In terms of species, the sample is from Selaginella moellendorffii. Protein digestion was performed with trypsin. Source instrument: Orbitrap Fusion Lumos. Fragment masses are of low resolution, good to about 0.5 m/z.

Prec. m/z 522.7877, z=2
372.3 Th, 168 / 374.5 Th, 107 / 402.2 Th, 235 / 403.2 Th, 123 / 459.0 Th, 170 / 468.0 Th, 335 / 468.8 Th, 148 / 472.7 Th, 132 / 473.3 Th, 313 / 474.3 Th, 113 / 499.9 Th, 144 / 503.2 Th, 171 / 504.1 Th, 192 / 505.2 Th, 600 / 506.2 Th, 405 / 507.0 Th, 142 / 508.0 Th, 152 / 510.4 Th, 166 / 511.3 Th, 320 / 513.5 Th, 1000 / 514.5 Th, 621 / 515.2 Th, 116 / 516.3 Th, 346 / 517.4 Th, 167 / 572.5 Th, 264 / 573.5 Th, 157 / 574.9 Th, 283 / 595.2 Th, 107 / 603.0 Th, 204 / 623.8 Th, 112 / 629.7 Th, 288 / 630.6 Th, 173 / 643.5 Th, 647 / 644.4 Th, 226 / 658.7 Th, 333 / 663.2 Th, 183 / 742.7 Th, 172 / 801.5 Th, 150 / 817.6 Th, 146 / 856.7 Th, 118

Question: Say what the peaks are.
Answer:
y3: 372.3
b4: 402.2
y9^2: 472.7
y4 or b5: 473.3
p-H2O^2: 513.5
y5 or b6: 572.5
y6: 643.5
y6+i: 644.4
y7: 742.7
b8: 801.5
y8: 856.7

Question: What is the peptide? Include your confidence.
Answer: TSNVAVTQPK - confident